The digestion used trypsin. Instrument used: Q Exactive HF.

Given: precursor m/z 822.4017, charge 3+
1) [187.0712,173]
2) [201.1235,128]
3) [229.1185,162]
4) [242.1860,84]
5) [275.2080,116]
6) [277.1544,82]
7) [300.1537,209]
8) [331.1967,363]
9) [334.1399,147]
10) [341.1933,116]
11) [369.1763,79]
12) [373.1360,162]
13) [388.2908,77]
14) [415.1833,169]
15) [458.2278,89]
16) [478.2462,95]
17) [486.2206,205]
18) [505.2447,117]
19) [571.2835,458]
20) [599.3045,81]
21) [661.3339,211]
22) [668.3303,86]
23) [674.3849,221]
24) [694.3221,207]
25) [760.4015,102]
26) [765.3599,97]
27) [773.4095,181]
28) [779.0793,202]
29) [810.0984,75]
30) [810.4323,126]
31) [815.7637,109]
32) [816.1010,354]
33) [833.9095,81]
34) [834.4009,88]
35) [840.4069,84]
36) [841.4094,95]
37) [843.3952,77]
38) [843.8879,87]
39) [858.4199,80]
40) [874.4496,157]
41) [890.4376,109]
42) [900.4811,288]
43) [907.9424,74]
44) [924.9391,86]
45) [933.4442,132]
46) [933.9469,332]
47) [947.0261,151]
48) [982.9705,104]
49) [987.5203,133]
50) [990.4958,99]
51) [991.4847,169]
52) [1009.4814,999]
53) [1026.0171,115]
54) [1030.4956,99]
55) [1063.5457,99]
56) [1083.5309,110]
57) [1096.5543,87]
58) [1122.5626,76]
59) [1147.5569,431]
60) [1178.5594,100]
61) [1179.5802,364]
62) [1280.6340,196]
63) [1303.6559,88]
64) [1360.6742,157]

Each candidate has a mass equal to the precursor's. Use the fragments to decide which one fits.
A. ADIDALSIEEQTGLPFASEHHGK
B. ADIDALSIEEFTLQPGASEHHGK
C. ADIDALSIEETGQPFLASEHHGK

A. Matches (b and y ions) = 20 for A, 15 for B and 16 for C.

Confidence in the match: high
Fragment ions: 341.1933 [y3], 478.2462 [y4], 694.3221 [y6], 765.3599 [y7], 1009.4814 [y9], 505.2447 [y9(2+)], 1122.5626 [y10], 1179.5802 [y11], 1280.6340 [y12], 833.9095 [y15(2+)], 890.4376 [y16(2+)], 933.9469 [y17(2+)], 990.4958 [y18(2+)], 1026.0171 [y19(2+)], 1083.5309 [y20(2+)], 187.0712 [b2], 300.1537 [b3], 415.1833 [b4], 486.2206 [b5], 599.3045 [b6], 991.4847 [y9-H2O], 924.9391 [y17-H2O(2+)], 668.3303 [b7-H2O], 201.1235 [int LS], 229.1185 [int DI]